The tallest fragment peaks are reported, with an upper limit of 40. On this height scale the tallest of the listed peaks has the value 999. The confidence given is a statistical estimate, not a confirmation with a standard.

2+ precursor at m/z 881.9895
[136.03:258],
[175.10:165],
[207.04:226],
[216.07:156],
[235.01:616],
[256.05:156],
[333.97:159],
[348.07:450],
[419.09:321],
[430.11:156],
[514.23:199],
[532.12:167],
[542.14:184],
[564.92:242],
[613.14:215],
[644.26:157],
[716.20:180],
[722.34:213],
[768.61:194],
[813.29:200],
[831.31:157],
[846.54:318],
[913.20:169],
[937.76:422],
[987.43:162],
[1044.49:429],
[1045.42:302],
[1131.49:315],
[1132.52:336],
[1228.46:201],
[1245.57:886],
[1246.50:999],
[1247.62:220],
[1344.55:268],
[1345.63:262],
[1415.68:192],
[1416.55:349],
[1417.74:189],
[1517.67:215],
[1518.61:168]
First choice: YAIAVNSGSSGLEIILR
Confidence: 99%
PTMs: none; Chemical formula: C78H131N21O25; Calculated monoisotopic mass: 1761.9625 Da; Error: +1.1 ppm; Intensity explained: 44%; Cleavages seen: 10 of 16; From protein: DegT/DnrJ/EryC1/StrS aminotransferase (Tery_4955, Q10V55); Species: Trichodesmium erythraeum; Neutral mass: 1761.964 Da
What each peak is:
175.10: y1
207.04: a2
235.01: b2
348.07: b3
419.09: b4
514.23: y4
813.29: y7
987.43: y9
1044.49: y10
1045.42: y10+i
1131.49: y11
1228.46: y12-NH3
1245.57: y12
1344.55: y13 or b14-H2O
1415.68: y14

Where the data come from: Sample source (organism): Trichodesmium erythraeum IMS101. Experimental condition: strain: IMS101. The proteins underwent trypsin digestion. MS used: Orbitrap Fusion. MS2 resolution: low (0.5 m/z tolerance).